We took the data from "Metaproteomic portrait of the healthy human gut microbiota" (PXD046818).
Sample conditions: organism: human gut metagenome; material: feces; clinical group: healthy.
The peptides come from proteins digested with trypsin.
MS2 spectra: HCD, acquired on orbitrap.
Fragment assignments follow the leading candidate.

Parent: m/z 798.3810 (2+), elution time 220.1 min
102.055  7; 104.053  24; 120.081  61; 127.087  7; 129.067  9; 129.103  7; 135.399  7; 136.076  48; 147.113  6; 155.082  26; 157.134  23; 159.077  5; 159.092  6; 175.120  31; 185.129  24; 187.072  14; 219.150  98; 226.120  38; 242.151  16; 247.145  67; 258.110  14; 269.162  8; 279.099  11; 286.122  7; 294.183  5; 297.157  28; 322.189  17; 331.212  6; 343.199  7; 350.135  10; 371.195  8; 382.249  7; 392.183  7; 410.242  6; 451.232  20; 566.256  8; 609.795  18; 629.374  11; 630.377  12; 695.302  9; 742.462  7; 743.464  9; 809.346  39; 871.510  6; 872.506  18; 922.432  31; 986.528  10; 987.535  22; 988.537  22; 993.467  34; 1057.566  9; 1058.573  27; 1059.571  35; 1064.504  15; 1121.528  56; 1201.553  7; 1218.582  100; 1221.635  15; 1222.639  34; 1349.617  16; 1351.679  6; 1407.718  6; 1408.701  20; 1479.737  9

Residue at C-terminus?
Arginine (R).

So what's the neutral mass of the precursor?
1594.747 Da, the result of (m/z minus 1.00728) times 2.

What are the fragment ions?
y1: 175.120
y2: 322.189
y3: 451.232
y4: 566.256
y5: 695.302
y6: 809.346
y7: 922.432
y8: 993.467
y9: 1064.504
y10: 1121.528
y11: 1218.582
y11^2+: 609.795
y12: 1349.617
b2: 247.145
y11-NH3: 1201.553
a2: 219.150
PG-CO internal: 127.087
GA internal: 129.067
PG internal: 155.082
AL-CO internal: 157.134
AL internal: 185.129
PGA internal: 226.120
MPG internal: 286.122
PGAA internal: 297.157
PGAAL internal: 410.242
imm. E: 102.055
imm. M: 104.053
imm. F: 120.081

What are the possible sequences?
  FVMPGAALNEDEFR, high

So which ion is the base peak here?
What appears at m/z 1218.582 is y11, namely the last 11 residues (PGAALNEDEFR), charge 1+.

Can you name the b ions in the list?
b2.